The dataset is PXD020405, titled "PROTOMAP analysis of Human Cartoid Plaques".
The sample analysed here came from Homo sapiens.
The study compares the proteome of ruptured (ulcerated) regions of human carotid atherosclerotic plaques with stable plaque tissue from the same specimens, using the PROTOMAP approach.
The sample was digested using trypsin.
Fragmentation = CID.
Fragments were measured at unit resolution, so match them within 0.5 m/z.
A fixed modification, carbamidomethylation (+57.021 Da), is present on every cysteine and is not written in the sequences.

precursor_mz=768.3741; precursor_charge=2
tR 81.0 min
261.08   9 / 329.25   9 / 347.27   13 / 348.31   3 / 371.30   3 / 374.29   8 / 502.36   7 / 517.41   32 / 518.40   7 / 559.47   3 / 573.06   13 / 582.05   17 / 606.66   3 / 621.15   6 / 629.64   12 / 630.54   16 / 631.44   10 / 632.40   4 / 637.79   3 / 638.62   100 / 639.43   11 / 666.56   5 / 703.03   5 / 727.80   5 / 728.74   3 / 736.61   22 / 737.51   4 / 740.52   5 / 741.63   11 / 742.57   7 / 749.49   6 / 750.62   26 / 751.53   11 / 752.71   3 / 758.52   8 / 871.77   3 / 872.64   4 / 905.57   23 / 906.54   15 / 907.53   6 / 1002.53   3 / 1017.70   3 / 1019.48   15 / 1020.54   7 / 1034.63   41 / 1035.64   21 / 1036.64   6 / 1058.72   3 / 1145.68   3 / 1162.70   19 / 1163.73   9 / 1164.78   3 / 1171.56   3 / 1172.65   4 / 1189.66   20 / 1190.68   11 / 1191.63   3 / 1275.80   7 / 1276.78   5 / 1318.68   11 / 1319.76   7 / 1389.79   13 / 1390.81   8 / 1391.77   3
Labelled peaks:
m/z 347.27: y3 +EAK
m/z 517.41: y4 +K(+42.01)
m/z 630.54: y5 +L
m/z 758.52: y6 +Q
m/z 905.57: y7 +M(+15.99)
m/z 1034.63: y8 +E
m/z 1162.70: y9 +Q
m/z 582.05: y9++
m/z 1275.80: y10 +L
m/z 638.62: y10++
m/z 703.03: y11++ +E
m/z 261.08: b2 +ME
m/z 374.29: b3 +L
m/z 502.36: b4 +Q
m/z 1019.48: b8
m/z 1189.66: b9 +K(+42.01)
m/z 1318.68: b10 +E
m/z 1389.79: b11 +A
m/z 329.25: y3-H2O
m/z 740.52: y6-H2O
m/z 1145.68: y9-NH3
m/z 573.06: y9-H2O++
m/z 629.64: y10-H2O++
m/z 1002.53: b8-NH3
m/z 1171.56: b9-H2O
m/z 1172.65: b9-NH3
m/z 518.40: y4 isotope
m/z 1020.54: b8 isotope
m/z 1035.64: y8 isotope
m/z 1163.73: y9 isotope
m/z 1190.68: b9 isotope
m/z 1276.78: y10 isotope
m/z 1319.76: b10 isotope
m/z 1390.81: b11 isotope
Likeliest peptide: MELQEM(+15.99)QLK(+42.01)EAK (prob. 0.45) / MEIQEM(+15.99)QLK(+42.01)EAK (prob. 0.45)
Observed mass: 1534.734 Da